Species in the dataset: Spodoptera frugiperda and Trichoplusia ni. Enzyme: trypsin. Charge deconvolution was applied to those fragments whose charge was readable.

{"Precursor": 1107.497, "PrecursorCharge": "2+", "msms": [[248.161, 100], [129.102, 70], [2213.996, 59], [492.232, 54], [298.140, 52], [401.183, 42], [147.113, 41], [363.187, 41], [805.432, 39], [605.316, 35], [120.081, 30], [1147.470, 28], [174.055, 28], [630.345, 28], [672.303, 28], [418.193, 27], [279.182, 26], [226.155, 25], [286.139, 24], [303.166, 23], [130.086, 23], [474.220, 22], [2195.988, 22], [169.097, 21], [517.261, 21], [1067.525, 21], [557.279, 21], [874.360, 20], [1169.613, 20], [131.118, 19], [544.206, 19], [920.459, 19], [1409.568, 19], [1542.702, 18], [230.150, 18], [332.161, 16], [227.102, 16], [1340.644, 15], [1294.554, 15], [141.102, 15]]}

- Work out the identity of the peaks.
  120.08,F immonium
129.10,y1-H2O
130.09,y1-NH3
141.10,PA-CO internal
147.11,y1
169.10,PA internal
226.16,b2
230.15,y2-H2O
248.16,y2
279.18,b3-H2O
298.14,PAE internal
363.19,y3
474.22,y4-H2O
492.23,y4
544.21,PAEMD internal
557.28,b5
605.32,y5
672.30,b6
805.43,y7
874.36,b8
920.46,y8
1067.53,y9
1147.47,b10
1294.55,b11
1340.64,y11
1409.57,b12
1542.70,y13
2214.00,precursor

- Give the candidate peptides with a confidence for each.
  {"KPAEMDSDC[Carbamidomethyl]LFDSLIEDTK": "99%"}

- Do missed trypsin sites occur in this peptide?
  None were missed.

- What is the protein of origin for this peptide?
  DNA topoisomerase 2 (LOC118272495, A0A2H1VFE3, Spodoptera frugiperda), residues 1417 to 1435 (shared; other genes: 1).

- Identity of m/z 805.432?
  What appears at m/z 805.432 is y7, namely the last 7 residues (SLIEDTK), charge 1+.